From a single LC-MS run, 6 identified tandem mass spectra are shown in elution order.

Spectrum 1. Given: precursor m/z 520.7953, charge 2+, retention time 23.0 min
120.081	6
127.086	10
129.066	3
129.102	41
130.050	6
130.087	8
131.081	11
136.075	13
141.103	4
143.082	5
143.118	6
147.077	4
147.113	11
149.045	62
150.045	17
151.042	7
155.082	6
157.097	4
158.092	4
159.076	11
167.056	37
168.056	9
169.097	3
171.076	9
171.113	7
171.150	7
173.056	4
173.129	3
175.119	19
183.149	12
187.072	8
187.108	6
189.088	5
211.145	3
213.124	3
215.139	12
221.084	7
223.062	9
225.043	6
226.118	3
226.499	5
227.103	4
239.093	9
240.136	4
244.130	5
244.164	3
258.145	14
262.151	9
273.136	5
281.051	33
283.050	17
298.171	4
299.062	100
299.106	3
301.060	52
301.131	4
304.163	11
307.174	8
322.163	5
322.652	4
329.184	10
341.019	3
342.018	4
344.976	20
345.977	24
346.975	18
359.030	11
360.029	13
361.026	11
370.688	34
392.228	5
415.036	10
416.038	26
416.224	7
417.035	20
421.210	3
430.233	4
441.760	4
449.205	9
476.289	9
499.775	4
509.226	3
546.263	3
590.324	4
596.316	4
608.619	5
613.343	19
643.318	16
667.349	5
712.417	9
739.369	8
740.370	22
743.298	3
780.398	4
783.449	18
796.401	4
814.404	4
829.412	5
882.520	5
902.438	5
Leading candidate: SAVAVHTLSR, high
Measured neutral mass: 1039.576 Da
Marked peaks: 613.34 -> y5, 175.12 -> y1, 783.45 -> y7, 258.15 -> b3, 159.08 -> b2, 131.08 -> a2, 329.18 -> b4, 262.15 -> y2, 712.42 -> y6, 476.29 -> y4, 307.17 -> y5++, 392.23 -> y7++, 882.52 -> y8, 240.14 -> b3-H2O, 596.32 -> y5-NH3, 158.09 -> y1-NH3, 441.76 -> y8++, 298.17 -> y5-H2O++

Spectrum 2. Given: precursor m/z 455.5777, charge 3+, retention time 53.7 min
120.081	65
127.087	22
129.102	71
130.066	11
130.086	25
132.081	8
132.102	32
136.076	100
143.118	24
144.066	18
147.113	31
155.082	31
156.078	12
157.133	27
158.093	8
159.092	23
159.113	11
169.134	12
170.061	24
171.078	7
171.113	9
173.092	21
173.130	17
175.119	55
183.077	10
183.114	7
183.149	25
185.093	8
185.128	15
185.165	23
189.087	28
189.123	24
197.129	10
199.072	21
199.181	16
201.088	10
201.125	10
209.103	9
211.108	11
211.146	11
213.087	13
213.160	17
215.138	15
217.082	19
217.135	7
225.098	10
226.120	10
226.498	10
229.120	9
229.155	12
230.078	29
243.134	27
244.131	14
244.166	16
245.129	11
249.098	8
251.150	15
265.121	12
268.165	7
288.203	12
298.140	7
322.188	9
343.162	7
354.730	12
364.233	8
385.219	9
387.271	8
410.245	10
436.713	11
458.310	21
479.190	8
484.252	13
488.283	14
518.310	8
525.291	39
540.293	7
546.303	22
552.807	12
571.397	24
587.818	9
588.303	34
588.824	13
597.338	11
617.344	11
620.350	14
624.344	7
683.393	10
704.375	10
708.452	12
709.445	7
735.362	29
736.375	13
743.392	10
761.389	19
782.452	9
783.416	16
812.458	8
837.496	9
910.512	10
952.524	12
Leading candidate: DTVPDEHLAVLR, high
Measured neutral mass: 1363.711 Da
Marked peaks: 175.12 -> y1, 525.29 -> y9++, 189.09 -> a2, 571.40 -> y5, 199.07 -> b2-H2O, 458.31 -> y4, 217.08 -> b2, 288.20 -> y2, 354.73 -> y6++, 952.52 -> y8, 708.45 -> y6, 410.25 -> y7-H2O++, 837.50 -> y7, 158.09 -> y1-NH3, 387.27 -> y3, 298.14 -> b3-H2O

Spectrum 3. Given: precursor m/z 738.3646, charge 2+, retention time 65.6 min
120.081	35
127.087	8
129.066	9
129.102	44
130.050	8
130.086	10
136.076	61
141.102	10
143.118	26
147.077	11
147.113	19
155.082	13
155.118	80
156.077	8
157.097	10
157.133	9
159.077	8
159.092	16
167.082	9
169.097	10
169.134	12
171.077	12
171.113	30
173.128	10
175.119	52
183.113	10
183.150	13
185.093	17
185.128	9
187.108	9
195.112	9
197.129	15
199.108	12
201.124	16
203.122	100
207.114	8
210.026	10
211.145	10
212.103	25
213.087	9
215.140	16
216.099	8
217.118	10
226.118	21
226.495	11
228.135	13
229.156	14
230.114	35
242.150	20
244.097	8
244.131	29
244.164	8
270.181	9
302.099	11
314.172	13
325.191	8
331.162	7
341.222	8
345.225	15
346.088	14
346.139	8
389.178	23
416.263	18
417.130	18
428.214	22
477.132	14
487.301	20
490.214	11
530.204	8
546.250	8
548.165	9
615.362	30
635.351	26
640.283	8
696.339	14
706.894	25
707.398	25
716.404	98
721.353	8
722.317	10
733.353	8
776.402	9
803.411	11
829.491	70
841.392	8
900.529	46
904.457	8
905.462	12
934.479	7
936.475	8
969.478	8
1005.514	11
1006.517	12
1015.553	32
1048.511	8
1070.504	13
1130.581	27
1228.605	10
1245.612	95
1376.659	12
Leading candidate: VMDDDALTQAAGLR, high
Measured neutral mass: 1474.715 Da
Marked peaks: 203.12 -> a2, 716.40 -> y7, 1245.61 -> y12, 829.49 -> y8, 175.12 -> y1, 900.53 -> y9, 1015.55 -> y10, 615.36 -> y6, 1130.58 -> y11, 487.30 -> y5, 242.15 -> int. AGL, 416.26 -> y4, 417.13 -> int. DDDA, 345.23 -> y3, 346.09 -> int. DDD, 477.13 -> int. MDDD, 1376.66 -> y13, 302.10 -> int. DDA

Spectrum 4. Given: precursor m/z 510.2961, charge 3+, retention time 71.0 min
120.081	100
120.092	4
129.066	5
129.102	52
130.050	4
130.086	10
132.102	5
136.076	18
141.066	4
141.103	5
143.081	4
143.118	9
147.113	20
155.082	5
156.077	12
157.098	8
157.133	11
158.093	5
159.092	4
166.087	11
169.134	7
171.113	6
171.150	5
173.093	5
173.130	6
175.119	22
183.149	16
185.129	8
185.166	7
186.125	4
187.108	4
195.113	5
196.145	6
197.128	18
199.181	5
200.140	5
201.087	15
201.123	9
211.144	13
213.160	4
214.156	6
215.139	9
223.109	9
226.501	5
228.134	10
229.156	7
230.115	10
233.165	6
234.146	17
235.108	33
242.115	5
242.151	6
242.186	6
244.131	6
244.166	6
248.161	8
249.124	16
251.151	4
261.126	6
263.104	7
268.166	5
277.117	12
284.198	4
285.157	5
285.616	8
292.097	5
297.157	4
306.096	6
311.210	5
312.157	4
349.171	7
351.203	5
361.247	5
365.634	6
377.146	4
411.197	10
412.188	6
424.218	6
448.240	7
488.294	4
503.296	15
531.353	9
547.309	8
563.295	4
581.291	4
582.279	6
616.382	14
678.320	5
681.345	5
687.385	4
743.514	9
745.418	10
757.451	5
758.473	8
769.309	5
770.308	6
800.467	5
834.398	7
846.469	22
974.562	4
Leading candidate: QLAELKTELSQLR, fairly high
Measured neutral mass: 1527.866 Da
Marked peaks: 846.47 -> y7, 175.12 -> y1, 503.30 -> y4, 616.38 -> y5, 745.42 -> y6, 242.15 -> b2, 214.16 -> a2, 424.22 -> b4-H2O, 158.09 -> y1-NH3, 974.56 -> y8

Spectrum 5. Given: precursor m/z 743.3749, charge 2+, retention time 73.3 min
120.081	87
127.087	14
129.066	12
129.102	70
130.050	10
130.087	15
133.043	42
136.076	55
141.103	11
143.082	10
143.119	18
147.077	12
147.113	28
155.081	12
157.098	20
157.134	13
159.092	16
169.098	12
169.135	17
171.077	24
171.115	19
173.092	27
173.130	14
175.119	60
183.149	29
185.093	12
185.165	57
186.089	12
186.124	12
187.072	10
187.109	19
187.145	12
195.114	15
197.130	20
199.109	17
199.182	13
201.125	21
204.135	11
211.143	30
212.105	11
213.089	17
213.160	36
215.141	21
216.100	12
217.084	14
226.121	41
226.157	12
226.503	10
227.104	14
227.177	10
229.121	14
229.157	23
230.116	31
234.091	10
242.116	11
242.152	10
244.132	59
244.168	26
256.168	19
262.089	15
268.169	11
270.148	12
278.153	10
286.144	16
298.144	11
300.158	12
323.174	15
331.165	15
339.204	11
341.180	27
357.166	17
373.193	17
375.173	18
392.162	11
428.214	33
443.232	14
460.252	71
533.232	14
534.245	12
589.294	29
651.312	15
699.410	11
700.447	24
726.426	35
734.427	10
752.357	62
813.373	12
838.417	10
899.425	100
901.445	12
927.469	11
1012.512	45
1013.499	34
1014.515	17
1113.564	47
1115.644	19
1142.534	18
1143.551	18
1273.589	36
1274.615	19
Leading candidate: VLC(+57.02)TLFYEPSTR, high
Measured neutral mass: 1484.735 Da
Marked peaks: 899.43 -> y7, 120.08 -> imm(F), 460.25 -> y4, 752.36 -> y6, 175.12 -> y1, 185.17 -> a2, 136.08 -> imm(Y), 1113.56 -> y9, 1012.51 -> y8, 133.04 -> imm(C(cam)), 1273.59 -> y10, 213.16 -> b2, 589.29 -> y5, 375.17 -> int. LC(+57.02)T, 373.19 -> b3

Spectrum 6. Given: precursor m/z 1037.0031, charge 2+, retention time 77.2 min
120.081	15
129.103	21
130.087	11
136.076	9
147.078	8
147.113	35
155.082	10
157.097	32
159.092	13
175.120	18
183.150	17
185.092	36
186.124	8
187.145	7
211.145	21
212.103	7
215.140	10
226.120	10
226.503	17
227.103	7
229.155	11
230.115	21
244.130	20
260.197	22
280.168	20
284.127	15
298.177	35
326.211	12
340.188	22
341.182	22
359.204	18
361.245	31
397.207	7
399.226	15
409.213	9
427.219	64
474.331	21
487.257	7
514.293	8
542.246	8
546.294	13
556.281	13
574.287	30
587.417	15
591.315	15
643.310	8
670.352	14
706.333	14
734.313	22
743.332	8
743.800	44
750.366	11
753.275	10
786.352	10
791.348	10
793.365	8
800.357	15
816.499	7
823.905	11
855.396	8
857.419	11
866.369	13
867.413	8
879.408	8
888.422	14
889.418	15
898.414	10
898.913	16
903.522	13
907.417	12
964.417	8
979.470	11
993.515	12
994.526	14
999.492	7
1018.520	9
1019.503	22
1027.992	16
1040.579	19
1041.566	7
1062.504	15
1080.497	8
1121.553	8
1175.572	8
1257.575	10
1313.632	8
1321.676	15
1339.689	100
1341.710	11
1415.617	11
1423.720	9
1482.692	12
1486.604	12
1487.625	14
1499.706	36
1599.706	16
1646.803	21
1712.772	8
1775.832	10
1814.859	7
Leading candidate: SPLEFC(+57.02)PSDHSNDILTIK, high
Measured neutral mass: 2071.992 Da
Marked peaks: 1339.69 -> y12, 427.22 -> b4, 743.80 -> b13++, 185.09 -> b2, 1499.71 -> y13, 298.18 -> b3, 147.11 -> y1, 157.10 -> a2, 361.25 -> y3, 574.29 -> b5, 340.19 -> int. PLE, 260.20 -> y2, 734.31 -> b6, 1646.80 -> y14, 474.33 -> y4, 211.15 -> int. PL, 129.10 -> y1-H2O, 280.17 -> b3-H2O, 1040.58 -> y9, 183.15 -> int. PL-CO, 1027.99 -> precursor-H2O++, 1599.71 -> b14, 898.91 -> b16-NH3++, 587.42 -> y5, 1321.68 -> y12-H2O, 399.23 -> a4, 800.36 -> b14++, 120.08 -> imm(F), 670.35 -> y12++, 888.42 -> y15++, 546.29 -> a5, 556.28 -> b5-H2O, 903.52 -> y8, 1486.60 -> b13, 907.42 -> b16++, 1482.69 -> y13-NH3, 750.37 -> y13++, 823.91 -> y14++, 130.09 -> y1-NH3, 1775.83 -> y15, 215.14 -> int. LT, 791.35 -> b14-H2O++, 898.41 -> b16-H2O++, 409.21 -> b4-H2O, 1712.77 -> b15, 879.41 -> y15-H2O++, 187.15 -> int. LT-CO, 816.50 -> y7, 487.26 -> int. PLEF

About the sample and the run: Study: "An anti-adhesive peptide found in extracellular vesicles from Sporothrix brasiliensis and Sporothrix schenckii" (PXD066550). The sample material stems from Sporothrix sp. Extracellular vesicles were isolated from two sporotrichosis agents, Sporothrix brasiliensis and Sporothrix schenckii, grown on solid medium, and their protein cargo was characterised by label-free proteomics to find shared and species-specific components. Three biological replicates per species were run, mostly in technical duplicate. Digest: trypsin. Instrument: Orbitrap Exploris 480 (fragmentation by HCD).